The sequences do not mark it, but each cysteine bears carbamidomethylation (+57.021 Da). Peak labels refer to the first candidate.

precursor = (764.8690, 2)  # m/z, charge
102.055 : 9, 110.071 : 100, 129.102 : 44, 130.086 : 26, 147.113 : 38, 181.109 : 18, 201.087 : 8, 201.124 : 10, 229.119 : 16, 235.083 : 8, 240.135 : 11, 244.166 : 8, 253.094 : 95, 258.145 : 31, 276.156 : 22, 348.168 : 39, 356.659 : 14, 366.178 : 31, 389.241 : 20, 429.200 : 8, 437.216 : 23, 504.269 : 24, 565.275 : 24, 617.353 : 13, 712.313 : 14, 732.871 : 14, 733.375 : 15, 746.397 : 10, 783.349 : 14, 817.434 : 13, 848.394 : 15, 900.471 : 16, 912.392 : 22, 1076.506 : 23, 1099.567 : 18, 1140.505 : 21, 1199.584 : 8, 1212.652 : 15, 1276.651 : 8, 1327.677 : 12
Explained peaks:
- y1, 147.113
- y2, 276.156
- y3, 389.241
- y4, 504.269
- y5, 617.353
- y6, 746.397
- y7, 817.434
- y11, 1276.651
- b2, 253.094
- b3, 366.178
- b4, 437.216
- b5, 565.275
- b6, 712.313
- b6++, 356.659
- b7, 783.349
- b8, 912.392
- b10, 1140.505
- y1-H2O, 129.102
- y1-NH3, 130.086
- y2-H2O, 258.145
- y8-CH4SO, 900.471
- y10-CH4SO, 1099.567
- y11-CH4SO, 1212.652
- y12-CH4SO, 1327.677
- b2-H2O, 235.083
- b3-H2O, 348.168
- b8-CH4SO, 848.394
- b10-CH4SO, 1076.506
- parent-CH4SO++, 732.871
- int. AE, 201.087
- int. DL-CO, 201.124
- int. DL, 229.119
- int. AEID, 429.200
- Imm-E, 102.055
- Imm-H, 110.071
- parent-CH4SO++ M+1, 733.375
Best match: HDLAQM[Oxidation]AEIDLEK, almost certain, 99%
Monoisotopic mass: 1527.7239 Da
Precursor error: -0.3 ppm
Cleavages seen: 11 of 12
Observed mass: 1527.723 Da

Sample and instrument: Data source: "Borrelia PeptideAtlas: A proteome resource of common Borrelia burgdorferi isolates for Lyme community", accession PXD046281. Sample organism: Borreliella burgdorferi. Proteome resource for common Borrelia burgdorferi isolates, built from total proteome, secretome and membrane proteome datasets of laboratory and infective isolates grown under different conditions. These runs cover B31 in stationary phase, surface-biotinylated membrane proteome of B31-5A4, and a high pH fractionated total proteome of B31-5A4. Sample details: run type: fraction series; strain: B31-5A4; extract: total proteome, high pH reversed-phase fractionation; fraction: fraction 10.